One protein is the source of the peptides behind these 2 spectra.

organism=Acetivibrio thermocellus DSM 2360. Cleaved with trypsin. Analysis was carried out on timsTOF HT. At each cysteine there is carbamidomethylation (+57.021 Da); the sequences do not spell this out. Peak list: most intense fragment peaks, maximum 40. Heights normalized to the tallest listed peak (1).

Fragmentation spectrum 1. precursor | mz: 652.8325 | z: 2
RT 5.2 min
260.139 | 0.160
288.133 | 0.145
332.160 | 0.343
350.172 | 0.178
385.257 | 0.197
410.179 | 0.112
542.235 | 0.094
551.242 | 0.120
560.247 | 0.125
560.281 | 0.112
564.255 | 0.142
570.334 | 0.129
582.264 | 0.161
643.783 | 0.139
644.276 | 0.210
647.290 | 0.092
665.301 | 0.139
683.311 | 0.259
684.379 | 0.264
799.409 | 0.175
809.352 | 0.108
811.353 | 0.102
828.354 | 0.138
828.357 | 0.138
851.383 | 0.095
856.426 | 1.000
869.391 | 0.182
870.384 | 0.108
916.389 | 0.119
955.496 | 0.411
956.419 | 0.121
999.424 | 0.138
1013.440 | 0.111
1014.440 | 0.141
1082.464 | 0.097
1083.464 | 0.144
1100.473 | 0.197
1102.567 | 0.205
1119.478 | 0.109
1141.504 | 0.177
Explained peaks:
  332.160 b3-H2O
  350.172 b3
  385.257 y3
  570.334 y5
  684.379 y6
  799.409 y7
  856.426 y8
  955.496 y9
  1102.567 y10
Potential peptides: {"TTFVGDNGQPLR": "very strong"}

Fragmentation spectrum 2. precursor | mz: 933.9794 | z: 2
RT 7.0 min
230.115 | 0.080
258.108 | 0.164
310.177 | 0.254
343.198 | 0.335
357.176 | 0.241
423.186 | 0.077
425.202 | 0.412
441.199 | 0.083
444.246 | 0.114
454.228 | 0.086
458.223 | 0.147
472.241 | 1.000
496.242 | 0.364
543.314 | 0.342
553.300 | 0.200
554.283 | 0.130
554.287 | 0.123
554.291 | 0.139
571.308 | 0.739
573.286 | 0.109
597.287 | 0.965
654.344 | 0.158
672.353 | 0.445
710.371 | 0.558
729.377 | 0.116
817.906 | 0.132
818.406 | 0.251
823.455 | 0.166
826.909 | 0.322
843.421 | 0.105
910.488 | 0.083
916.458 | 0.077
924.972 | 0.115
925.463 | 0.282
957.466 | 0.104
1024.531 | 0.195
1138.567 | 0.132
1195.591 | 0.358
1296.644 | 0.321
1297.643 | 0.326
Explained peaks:
  230.115 int(QE-CO)
  258.108 int(QE)
  310.177 y2
  343.198 b3
  357.176 int(QEV)
  425.202 y3
  444.246 a4
  454.228 b4-H2O
  458.223 int(QEVT)
  472.241 b4
  496.242 y4
  543.314 a5
  553.300 b5-H2O
  554.283 b5-NH3
  571.308 b5
  597.287 y5
  654.344 b6-H2O
  672.353 b6
  710.371 y6
  729.377 b7
  817.906 y15-H2O++
  818.406 y15-H2O++ isotope
  823.455 y7
  826.909 y15++
  843.421 b8
  910.488 y8
  924.972 p-H2O++
  925.463 p-NH3++
  957.466 b9
  1024.531 y9
  1138.567 y10
  1195.591 y11
  1296.644 y12
  1297.643 y12 isotope
Potential peptides: {"TLQEVTGNNSIITADYK": "very strong"}

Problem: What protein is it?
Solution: Carbohydrate binding family 6 (Cthe_2193, A3DHG6).

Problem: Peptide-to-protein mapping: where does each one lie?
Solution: TTFVGDNGQPLR (50-61), TLQEVTGNNSIITADYK (536-552).

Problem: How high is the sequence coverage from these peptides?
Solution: Residues covered: 29; residues in the protein: 948; coverage: 3%.